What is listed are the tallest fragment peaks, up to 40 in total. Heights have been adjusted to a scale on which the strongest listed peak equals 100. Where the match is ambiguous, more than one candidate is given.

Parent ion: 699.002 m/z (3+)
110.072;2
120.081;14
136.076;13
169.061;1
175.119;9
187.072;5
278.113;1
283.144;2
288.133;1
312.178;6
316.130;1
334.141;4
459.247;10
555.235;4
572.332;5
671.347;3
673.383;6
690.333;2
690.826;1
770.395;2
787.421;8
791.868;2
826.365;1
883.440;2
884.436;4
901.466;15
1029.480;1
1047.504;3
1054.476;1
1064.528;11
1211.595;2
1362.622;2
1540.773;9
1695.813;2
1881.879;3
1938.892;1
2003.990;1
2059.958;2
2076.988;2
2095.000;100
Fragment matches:
175.119 y1 +R
555.235 y4 +YGC(+57.02)
826.365 y6 +RD
1054.476 y8 +VE
791.868 y13++
1695.813 y14 +I
1881.879 y16 +GE
671.347 b7
1540.773 b14
2095.000 precursor
136.076 Y immonium
Peptide call: GRGEISAIQEVERDYGC(+57.02)R
Match probability: 90%
Chemical formula: C85H139N29O31S | Backbone bonds with an ion: 8 of 17 | Precursor neutral mass: 2093.984 Da | Order not shown by the fragments: G1-R2, G3-E4, S6-A7, I8-E10, V11-E12, R13-D14, Y15-C17

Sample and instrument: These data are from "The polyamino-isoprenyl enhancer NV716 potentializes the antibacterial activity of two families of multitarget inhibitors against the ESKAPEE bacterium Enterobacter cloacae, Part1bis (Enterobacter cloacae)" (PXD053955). The sample derives from Enterobacter cloacae. Conditions of this sample: strain: ATCC 23355; material: cell lysate; extract: streptavidin enrichment of click-labelled proteins. enzyme=trypsin. The instrument in this experiment was Q Exactive Plus. The software merged each recognised isotope cluster into one peak at charge 1.